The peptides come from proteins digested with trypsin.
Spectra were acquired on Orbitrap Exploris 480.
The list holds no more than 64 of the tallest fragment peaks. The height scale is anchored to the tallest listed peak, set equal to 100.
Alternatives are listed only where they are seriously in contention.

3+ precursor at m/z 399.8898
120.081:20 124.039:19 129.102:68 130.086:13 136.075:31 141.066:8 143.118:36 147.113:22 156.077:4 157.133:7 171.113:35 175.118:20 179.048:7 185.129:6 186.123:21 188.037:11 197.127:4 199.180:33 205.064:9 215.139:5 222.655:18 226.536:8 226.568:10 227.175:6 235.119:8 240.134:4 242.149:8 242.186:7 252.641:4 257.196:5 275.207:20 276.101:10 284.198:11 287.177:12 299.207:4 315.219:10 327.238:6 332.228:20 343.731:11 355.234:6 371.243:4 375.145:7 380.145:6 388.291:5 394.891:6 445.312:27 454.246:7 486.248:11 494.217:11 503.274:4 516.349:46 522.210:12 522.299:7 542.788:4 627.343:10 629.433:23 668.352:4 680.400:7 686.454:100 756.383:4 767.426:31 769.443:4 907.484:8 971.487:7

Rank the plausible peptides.
IIGM(ox)SYEIKK
Confidence: 99%

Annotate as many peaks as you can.
129.102 (y1-H2O) | 130.086 (y1-NH3) | 136.075 (immonium Y) | 147.113 (y1) | 199.180 (a2) | 227.175 (b2) | 257.196 (y2-H2O) | 275.207 (y2) | 284.198 (b3) | 380.145 (SYE internal) | 388.291 (y3) | 454.246 (y8-CH4SO²⁺) | 486.248 (y8²⁺) | 542.788 (y9²⁺) | 680.400 (y5) | 767.426 (y6) | 907.484 (y8-CH4SO) | 971.487 (y8)

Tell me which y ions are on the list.
y1, y2, y3, y5, y6, y8 and y9.